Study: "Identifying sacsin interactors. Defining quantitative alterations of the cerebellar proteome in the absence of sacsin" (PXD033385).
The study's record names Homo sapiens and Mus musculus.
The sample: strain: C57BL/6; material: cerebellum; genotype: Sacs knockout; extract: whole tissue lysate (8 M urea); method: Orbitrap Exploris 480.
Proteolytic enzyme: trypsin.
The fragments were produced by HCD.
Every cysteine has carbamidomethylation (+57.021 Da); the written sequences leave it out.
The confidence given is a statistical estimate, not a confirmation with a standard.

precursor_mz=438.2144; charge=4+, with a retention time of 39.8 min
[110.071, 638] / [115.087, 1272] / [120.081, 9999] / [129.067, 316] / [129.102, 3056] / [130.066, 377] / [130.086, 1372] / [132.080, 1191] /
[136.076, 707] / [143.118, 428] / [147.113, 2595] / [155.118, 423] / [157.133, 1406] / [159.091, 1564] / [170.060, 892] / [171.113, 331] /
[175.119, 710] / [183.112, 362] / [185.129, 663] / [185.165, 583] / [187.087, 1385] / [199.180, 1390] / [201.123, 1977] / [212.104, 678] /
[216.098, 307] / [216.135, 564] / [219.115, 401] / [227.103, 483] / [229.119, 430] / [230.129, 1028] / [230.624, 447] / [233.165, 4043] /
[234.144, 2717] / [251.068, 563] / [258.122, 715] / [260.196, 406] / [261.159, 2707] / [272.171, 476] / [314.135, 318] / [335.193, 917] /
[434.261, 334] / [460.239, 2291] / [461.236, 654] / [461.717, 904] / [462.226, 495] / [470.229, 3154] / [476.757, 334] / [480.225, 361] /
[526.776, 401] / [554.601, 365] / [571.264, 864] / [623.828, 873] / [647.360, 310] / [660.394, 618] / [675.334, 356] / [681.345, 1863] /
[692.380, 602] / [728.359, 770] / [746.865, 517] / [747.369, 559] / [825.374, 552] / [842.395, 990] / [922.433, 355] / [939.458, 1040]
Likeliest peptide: AWMDGSHRDIFVTSK
Match probability: 0.99
Modifications: none | Chemical formula: C77H116N22O23S | Backbone bonds with an ion: 7 of 14 | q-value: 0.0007 | Precursor neutral mass: 1748.828 Da | Residues the ladder does not order: A1-W2, G5-F11
Fragment assignments:
- y1, 147.113
- y2, 234.144
- y3, 335.193
- y4, 434.261
- y11++, 623.828
- y12++, 681.345
- y13++, 746.865
- b2, 258.122
- y1-H2O, 129.102
- y1-NH3, 130.086
- y2-H2O, 216.135
- a2, 230.129
- Imm-H, 110.071
- Imm-F, 120.081
- Imm-W, 159.091
- y13++ M+1, 747.369